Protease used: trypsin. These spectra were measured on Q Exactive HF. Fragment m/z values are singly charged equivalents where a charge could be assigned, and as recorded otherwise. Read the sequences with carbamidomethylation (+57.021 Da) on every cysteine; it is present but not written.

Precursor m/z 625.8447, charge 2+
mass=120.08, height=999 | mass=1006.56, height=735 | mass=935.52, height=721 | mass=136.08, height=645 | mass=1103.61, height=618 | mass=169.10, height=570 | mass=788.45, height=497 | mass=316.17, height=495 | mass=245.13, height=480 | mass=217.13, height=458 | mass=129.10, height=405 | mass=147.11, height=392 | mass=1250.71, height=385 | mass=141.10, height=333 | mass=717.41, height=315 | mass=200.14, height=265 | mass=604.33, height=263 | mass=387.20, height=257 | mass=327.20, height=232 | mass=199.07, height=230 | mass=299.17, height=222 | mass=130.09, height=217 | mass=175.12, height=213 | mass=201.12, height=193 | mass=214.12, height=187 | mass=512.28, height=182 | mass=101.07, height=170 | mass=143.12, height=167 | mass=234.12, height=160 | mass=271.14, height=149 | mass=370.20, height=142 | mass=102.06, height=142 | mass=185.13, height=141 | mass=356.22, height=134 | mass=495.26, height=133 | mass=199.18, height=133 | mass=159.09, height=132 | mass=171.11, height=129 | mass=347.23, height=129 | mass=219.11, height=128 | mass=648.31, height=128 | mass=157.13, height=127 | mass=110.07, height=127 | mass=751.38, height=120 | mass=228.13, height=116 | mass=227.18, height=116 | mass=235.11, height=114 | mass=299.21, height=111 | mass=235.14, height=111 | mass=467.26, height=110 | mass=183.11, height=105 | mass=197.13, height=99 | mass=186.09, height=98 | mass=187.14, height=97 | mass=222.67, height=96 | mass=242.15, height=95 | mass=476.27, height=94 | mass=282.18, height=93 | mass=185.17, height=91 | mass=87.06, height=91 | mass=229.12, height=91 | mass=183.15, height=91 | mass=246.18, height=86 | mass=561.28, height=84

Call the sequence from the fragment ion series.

The precursor appears at m/z 625.8447 with charge 2+; its neutral mass is 1249.675 Da.

From a start of water plus a proton (19.018), the y ions read from the C-terminal end:
y1 147.11: +128.09 = K
y2 246.18: +99.07 = V
y3 347.23: +101.05 = T
y4 476.27: +129.04 = E
y5 604.33: +128.06 = Q
y6 717.41: +113.08 = L/I
y7 788.45: +71.04 = A
y8 935.52: +147.07 = F
y9 1006.56: +71.04 = A
y10 1103.61: +97.05 = P
From the last y ion to the intact peptide (MH+): 147.07 = F

b series (read from the N-terminus; start 1.007, a proton):
b2 245.13: +244.12 = possibly F + P, or L/I + M
b3 316.17: +71.04 = A

FPAFAIQETVK is the matched peptide, and its calculated mass is 1249.671 Da. The mass differences alone cannot distinguish L from I.

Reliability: almost certain
Annotated peaks: 120.08 -> imm(F), 1006.56 -> y9, 935.52 -> y8, 1103.61 -> y10, 169.10 -> internal-PA, 788.45 -> y7, 316.17 -> b3, 245.13 -> b2, 217.13 -> a2, 129.10 -> y1-H2O, 147.11 -> y1, 141.10 -> internal-PA-CO, 717.41 -> y6, 604.33 -> y5, 387.20 -> internal-PAFA, 130.09 -> y1-NH3, 201.12 -> internal-TV, 101.07 -> imm(Q), 102.06 -> imm(E), 185.13 -> internal-AI, 347.23 -> y3, 219.11 -> internal-AF, 157.13 -> internal-AI-CO, 183.11 -> internal-TV-H2O, 242.15 -> internal-IQ, 476.27 -> y4, 246.18 -> y2